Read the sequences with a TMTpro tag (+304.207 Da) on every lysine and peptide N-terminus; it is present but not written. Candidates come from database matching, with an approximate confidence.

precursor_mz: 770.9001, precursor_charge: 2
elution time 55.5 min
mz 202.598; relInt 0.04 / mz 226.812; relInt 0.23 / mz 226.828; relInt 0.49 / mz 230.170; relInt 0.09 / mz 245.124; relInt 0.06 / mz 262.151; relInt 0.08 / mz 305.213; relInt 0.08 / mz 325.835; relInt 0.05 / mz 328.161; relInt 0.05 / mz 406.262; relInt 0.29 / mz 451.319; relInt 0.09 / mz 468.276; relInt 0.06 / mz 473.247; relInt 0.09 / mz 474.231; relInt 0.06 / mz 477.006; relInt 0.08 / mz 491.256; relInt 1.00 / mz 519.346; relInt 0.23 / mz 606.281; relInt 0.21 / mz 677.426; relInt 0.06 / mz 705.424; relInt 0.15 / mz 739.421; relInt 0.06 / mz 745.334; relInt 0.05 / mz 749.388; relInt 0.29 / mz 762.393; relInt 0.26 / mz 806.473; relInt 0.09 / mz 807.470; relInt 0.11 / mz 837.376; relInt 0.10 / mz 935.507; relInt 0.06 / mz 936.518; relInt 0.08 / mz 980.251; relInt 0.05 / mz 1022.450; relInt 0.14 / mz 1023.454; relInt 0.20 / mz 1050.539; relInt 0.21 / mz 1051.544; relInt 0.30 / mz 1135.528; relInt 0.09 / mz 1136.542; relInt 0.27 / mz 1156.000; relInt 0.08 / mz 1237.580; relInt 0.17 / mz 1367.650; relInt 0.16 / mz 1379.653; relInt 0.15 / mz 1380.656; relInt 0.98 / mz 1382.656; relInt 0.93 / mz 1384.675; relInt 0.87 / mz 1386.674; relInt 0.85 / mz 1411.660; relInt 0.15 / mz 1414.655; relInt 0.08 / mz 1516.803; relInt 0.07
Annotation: 262.151 [y_2] | 491.256 [y_4] | 606.281 [y_5] | 1022.450 [y_8] | 1135.528 [y_9] | 406.262 [b_1] | 519.346 [b_2] | 705.424 [b_3] | 806.473 [b_4] | 935.507 [b_5] | 1050.539 [b_6] | 245.124 [y_2-NH3] | 473.247 [y_4-H2O] | 474.231 [y_4-NH3] | 677.426 [a_3] | 762.393 [precursor-NH3++] | 305.213 [intact tag]
Matches:
* TLWTEDQTSR | confident
PTMs: only the fixed ones; Error: +0.2 ppm; Share of listed intensity explained: 30%; Organism: Bdellovibrio bacteriovorus

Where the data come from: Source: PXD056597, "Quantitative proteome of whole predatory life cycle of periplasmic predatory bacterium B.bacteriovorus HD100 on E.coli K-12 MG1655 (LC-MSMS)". The sample material stems from Bdellovibrio bacteriovorus HD100. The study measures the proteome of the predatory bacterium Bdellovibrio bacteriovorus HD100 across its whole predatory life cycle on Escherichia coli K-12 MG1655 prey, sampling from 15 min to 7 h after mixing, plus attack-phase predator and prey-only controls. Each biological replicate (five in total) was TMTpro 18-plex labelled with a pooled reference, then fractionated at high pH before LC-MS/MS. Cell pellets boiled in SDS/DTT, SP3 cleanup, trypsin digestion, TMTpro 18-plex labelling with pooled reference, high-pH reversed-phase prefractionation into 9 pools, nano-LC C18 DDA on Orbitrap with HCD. Sample conditions: strain: HD100 and K-12 MG1655; material: cell pellet; genotype: wild type; medium: Ca/HEPES buffer. The digest was prepared with trypsin. The mass spectrometer used for acquisition was Orbitrap Fusion Lumos.